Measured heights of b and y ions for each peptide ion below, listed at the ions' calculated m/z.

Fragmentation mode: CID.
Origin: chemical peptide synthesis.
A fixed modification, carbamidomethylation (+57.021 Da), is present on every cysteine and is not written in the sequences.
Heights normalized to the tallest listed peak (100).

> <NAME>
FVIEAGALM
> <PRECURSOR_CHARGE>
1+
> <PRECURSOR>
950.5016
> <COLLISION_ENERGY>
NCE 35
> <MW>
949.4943
    462.238	3 y(5)+
    489.271	2 b(4)+
    560.308	4 b(5)+
    591.281	4 y(6)+
    617.329	5 b(6)+
    688.366	55 b(7)+
    704.365	5 y(7)+
    801.451	100 b(8)+
    803.433	2 y(8)+
END

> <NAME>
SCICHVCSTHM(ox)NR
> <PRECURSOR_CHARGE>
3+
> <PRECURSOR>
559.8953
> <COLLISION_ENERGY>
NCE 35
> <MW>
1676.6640
    248.070	15 b(2)+
    287.132	3 y(4)++
    361.154	5 b(3)+
    381.172	3 y(6)++
    436.197	6 y(3)+
    461.187	6 y(7)++
    510.721	11 y(8)++
    521.185	3 b(4)+
    573.256	6 y(4)+
    579.251	14 y(9)++
    621.744	3 b(10)++
    658.244	3 b(5)+
    659.266	62 y(10)++
    674.304	3 y(5)+
    695.262	2 b(11)++
    715.808	100 y(11)++
    757.312	5 b(6)+
    761.336	8 y(6)+
    795.823	3 y(12)++
    921.367	5 y(7)+
    1020.435	2 y(8)+
END

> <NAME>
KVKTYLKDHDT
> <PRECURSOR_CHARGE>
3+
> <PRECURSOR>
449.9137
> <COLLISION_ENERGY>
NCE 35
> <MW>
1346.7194
    228.171	7 b(2)+
    235.092	15 y(2)+
    364.682	4 y(6)++
    372.151	11 y(3)+
    431.281	7 b(7)++
    487.178	7 y(4)+
    488.795	7 b(8)++
    496.738	11 y(8)++
    557.324	67 b(9)++
    560.785	52 y(9)++
    610.320	100 y(10)++
    614.838	41 b(10)++
    615.273	81 y(5)+
    728.357	4 y(6)+
    733.461	4 b(6)+
    992.468	4 y(8)+
END

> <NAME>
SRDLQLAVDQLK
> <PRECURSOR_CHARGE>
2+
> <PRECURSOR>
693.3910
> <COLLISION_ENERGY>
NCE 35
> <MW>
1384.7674
    244.140	8 b(2)+
    260.197	6 y(2)+
    357.201	3 b(6)++
    359.167	9 b(3)+
    388.255	19 y(3)+
    392.719	4 b(7)++
    442.253	6 b(8)++
    472.251	3 b(4)+
    499.767	6 b(9)++
    503.282	24 y(4)+
    514.311	3 y(9)++
    563.796	4 b(10)++
    571.824	2 y(10)++
    600.310	19 b(5)+
    602.351	14 y(5)+
    620.338	7 b(11)++
    649.875	2 y(11)++
    673.388	16 y(6)+
    713.394	21 b(6)+
    784.431	36 b(7)+
    786.472	13 y(7)+
    883.500	50 b(8)+
    914.531	4 y(8)+
    998.527	100 b(9)+
    1027.615	13 y(9)+
    1126.585	44 b(10)+
    1142.642	11 y(10)+
    1239.669	40 b(11)+
END

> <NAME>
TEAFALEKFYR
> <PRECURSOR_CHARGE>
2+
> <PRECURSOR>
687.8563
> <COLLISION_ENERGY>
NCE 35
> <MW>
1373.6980
    231.098	11 b(2)+
    302.135	15 b(3)+
    338.182	6 y(2)+
    428.240	3 y(6)++
    449.203	3 b(4)+
    463.758	10 y(7)++
    485.251	23 y(3)+
    520.240	4 b(5)+
    537.293	27 y(8)++
    572.811	100 y(9)++
    613.346	36 y(4)+
    633.324	5 b(6)+
    637.332	9 y(10)++
    742.388	39 y(5)+
    762.367	5 b(7)+
    855.472	48 y(6)+
    890.462	2 b(8)+
    926.509	56 y(7)+
    1037.530	5 b(9)+
    1073.578	20 y(8)+
    1144.615	20 y(9)+
    1200.594	5 b(10)+
END

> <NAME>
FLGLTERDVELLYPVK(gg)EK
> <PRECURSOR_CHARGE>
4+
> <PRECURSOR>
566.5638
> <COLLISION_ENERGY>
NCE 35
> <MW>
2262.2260
    261.160	10 b(2)+
    276.155	1 y(2)+
    357.711	77 y(5)++
    439.243	33 y(6)++
    495.785	2 y(7)++
    516.280	2 b(9)++
    518.293	14 y(3)+
    532.313	1 b(5)+
    552.327	4 y(8)++
    577.981	2 y(13)+++
    580.801	19 b(10)++
    611.663	3 y(14)+++
    617.362	9 y(4)+
    637.343	79 b(11)++
    649.358	3 y(15)+++
    663.367	2 b(16)+++
    668.365	100 y(16)+++
    693.885	47 b(12)++
    706.381	8 b(17)+++
    714.414	88 y(5)+
    775.417	15 b(13)++
    823.943	1 b(14)++
    877.478	10 y(6)+
    990.562	1 y(7)+
    1160.595	2 b(10)+
    1273.679	4 b(11)+
END

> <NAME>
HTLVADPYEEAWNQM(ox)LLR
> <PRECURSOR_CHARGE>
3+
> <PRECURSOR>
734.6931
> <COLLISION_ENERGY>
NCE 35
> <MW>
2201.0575
    226.137	2 b(4)++
    239.114	2 b(2)+
    261.655	2 b(5)++
    288.203	18 y(2)+
    338.694	4 y(5)++
    367.695	8 b(7)++
    395.716	5 y(6)++
    401.287	19 y(3)+
    449.227	2 b(8)++
    451.266	5 b(4)+
    488.755	20 y(7)++
    513.748	14 b(9)++
    522.303	8 b(5)+
    524.274	8 y(8)++
    548.323	30 y(4)+
    578.269	33 b(10)++
    588.795	10 y(9)++
    613.788	38 b(11)++
    637.330	29 b(6)+
    653.316	8 y(10)++
    676.381	21 y(5)+
    706.828	35 b(12)++
    763.849	14 b(13)++
    783.375	6 y(12)++
    790.424	52 y(6)+
    827.878	15 b(14)++
    876.406	4 y(14)++
    897.446	14 b(8)+
    901.396	28 b(15)++
    925.941	4 y(15)++
    957.938	50 b(16)++
    976.503	40 y(7)+
    982.483	7 y(16)++
    1014.480	100 b(17)++
    1026.489	12 b(9)+
    1033.007	1 y(17)++
    1047.540	10 y(8)+
    1155.532	9 b(10)+
    1176.583	6 y(9)+
    1226.569	28 b(11)+
    1305.626	1 y(10)+
    1412.648	2 b(12)+
END